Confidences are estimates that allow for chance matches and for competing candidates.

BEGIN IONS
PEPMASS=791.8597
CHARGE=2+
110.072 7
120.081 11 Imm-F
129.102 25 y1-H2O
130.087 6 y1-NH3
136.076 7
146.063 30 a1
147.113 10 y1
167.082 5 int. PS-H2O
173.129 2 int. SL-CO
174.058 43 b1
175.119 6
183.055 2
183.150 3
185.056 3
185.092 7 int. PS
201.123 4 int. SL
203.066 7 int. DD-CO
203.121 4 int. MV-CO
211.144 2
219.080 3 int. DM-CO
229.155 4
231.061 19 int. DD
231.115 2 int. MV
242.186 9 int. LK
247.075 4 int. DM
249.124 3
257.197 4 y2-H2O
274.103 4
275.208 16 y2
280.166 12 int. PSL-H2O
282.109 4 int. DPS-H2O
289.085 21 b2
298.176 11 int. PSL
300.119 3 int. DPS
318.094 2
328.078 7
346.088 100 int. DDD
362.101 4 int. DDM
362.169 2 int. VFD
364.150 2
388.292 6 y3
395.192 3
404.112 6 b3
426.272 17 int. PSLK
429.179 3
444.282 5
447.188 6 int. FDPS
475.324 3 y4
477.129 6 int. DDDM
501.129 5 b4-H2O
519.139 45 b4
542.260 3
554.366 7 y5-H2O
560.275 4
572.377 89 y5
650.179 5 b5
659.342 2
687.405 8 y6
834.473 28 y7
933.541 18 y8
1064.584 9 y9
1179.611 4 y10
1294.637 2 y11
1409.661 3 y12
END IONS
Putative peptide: [+42.0106]-MDDDMVFDPSLKK, confident, 99%
Mods: acetylation on the N-terminus | Formula: C68H107N15O24S2 | Bonds covered: 12 of 12 | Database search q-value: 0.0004 | Observed mass: 1581.705 Da | Stretches of unproven order: none

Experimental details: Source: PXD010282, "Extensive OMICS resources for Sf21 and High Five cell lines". The study's record names Spodoptera frugiperda and Trichoplusia ni. Sample conditions: strain: Sf21; material: cells; extract: tryptic peptides, high pH reversed-phase prefractionated; method: MaxQuant Andromeda peak list, HCD FTMS. The enzyme used for digestion was trypsin. Fragment peaks have been charge-reduced to 1+ wherever their charge could be determined.